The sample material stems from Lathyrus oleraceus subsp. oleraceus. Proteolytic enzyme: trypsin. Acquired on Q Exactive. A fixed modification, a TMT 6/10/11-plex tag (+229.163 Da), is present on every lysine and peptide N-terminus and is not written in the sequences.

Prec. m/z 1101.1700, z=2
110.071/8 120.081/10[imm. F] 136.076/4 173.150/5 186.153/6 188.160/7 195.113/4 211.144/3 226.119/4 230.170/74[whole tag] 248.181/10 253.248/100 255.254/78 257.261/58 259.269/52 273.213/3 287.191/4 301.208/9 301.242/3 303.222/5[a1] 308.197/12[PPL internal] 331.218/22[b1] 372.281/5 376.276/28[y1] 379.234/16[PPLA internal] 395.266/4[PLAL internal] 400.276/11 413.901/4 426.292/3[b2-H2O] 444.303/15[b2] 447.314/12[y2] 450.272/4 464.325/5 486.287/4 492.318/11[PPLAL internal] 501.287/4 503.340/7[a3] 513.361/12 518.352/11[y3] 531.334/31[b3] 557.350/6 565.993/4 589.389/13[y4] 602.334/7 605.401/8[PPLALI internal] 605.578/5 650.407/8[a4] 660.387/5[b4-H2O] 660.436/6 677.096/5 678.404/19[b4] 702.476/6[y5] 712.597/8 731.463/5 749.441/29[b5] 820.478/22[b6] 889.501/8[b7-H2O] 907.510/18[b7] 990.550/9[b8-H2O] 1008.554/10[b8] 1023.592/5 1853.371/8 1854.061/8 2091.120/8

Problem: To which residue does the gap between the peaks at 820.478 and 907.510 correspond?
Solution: A residue mass of 87.032, that of serine (S), matches the observed gap of 87.032.

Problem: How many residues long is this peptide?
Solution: A total of 18 residues.

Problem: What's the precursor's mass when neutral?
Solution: 2200.325 Da, i.e. (m/z − 1.00728) × 2.

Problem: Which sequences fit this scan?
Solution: TLSFAASTPPLALIAAAK 99%